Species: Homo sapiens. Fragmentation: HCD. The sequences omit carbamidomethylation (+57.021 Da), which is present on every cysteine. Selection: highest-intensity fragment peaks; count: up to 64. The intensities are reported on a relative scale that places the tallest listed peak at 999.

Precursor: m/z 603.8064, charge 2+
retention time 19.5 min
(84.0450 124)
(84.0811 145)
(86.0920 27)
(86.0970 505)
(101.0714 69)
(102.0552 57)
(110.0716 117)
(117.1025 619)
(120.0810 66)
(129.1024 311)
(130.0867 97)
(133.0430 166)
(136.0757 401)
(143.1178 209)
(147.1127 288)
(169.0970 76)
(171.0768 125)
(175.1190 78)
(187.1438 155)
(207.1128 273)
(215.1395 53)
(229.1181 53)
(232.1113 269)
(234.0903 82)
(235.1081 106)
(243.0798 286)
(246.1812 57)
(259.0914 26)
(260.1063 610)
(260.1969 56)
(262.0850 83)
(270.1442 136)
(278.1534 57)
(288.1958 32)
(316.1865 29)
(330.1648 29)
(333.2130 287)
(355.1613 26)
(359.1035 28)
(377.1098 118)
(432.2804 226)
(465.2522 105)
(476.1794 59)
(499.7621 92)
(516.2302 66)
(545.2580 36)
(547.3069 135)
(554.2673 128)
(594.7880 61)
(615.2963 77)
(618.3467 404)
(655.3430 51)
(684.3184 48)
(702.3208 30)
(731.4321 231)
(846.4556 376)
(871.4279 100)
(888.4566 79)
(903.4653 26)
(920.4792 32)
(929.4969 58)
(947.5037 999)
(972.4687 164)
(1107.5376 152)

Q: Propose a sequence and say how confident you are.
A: VCTDIADVSVK
Chance of being right: 99%
Alternative assignments: none found

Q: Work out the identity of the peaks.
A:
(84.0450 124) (unknown)
(84.0811 145) (K-NH3 immonium)
(86.0920 27) (unknown)
(86.0970 505) (L/I immonium)
(101.0714 69) (unknown)
(102.0552 57) (unknown)
(110.0716 117) (unknown)
(117.1025 619) (unknown)
(120.0810 66) (unknown)
(129.1024 311) (y1-H2O)
(130.0867 97) (y1-NH3)
(133.0430 166) (C(cam) immonium)
(136.0757 401) (unknown)
(143.1178 209) (unknown)
(147.1127 288) (y1)
(169.0970 76) (unknown)
(171.0768 125) (unknown)
(175.1190 78) (unknown)
(187.1438 155) (unknown)
(207.1128 273) (unknown)
(215.1395 53) (unknown)
(229.1181 53) (internal DI)
(232.1113 269) (a2)
(234.0903 82) (internal CT-CO)
(235.1081 106) (unknown)
(243.0798 286) (unknown)
(246.1812 57) (y2)
(259.0914 26) (unknown)
(260.1063 610) (b2)
(260.1969 56) (unknown)
(262.0850 83) (internal CT)
(270.1442 136) (unknown)
(278.1534 57) (unknown)
(288.1958 32) (unknown)
(316.1865 29) (y3-NH3)
(330.1648 29) (internal TDI)
(333.2130 287) (y3)
(355.1613 26) (unknown)
(359.1035 28) (internal CTD-H2O)
(377.1098 118) (internal CTD)
(432.2804 226) (y4)
(465.2522 105) (y9-H2O^2)
(476.1794 59) (b4)
(499.7621 92) (unknown)
(516.2302 66) (unknown)
(545.2580 36) (y10-H2O^2)
(547.3069 135) (y5)
(554.2673 128) (y10^2)
(594.7880 61) (unknown)
(615.2963 77) (unknown)
(618.3467 404) (y6)
(655.3430 51) (unknown)
(684.3184 48) (unknown)
(702.3208 30) (unknown)
(731.4321 231) (y7)
(846.4556 376) (y8)
(871.4279 100) (unknown)
(888.4566 79) (unknown)
(903.4653 26) (unknown)
(920.4792 32) (unknown)
(929.4969 58) (y9-H2O)
(947.5037 999) (y9)
(972.4687 164) (unknown)
(1107.5376 152) (y10)

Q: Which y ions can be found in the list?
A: y1, y2, y3, y4, y5, y6, y7, y8, y9 and y10.